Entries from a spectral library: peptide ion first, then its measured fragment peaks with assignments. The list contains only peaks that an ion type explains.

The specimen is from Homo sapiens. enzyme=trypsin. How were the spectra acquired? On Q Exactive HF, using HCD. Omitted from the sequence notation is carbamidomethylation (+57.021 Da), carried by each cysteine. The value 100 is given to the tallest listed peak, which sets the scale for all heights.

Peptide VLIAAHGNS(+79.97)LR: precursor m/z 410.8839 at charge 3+
[110.07, 23.2] (imm(H))
[157.13, 8.5] (internal IA-28)
[175.12, 16.2] (y1)
[181.11, 4.5] (internal AH-28)
[185.13, 16.1] (internal IA)
[185.17, 100.0] (a2)
[199.18, 16.2] (internal LI-28)
[209.10, 7.6] (internal AH)
[213.16, 28.4] (b2)
[227.18, 9.6] (internal LI)
[256.17, 5.3] (internal IAA)
[280.14, 8.5] (internal AAH)
[288.20, 29.6] (y2)
[298.21, 5.0] (internal LIA)
[333.18, 55.5] (y6-98(2+))
[357.22, 3.8] (y3-98)
[368.70, 34.7] (y7-98(2+))
[382.17, 30.7] (y6(2+))
[393.22, 9.8] (internal IAAH)
[404.21, 44.0] (y8-98(2+))
[417.68, 15.3] (y7(2+))
[453.20, 19.8] (y8(2+))
[460.76, 89.2] (y9-98(2+))
[500.74, 4.4] (y9-18(2+))
[509.75, 38.4] (y9(2+))
[517.30, 30.8] (y10-98(2+))
[528.29, 49.0] (y5-98)
[566.29, 8.8] (y10(2+))
[626.27, 18.8] (y5)
[665.35, 20.8] (y6-98)
[736.39, 14.2] (y7-98)
[763.32, 11.3] (y6)
[807.42, 15.8] (y8-98)
[834.36, 7.3] (y7)
[905.40, 4.8] (y8)
Est. probability: 99%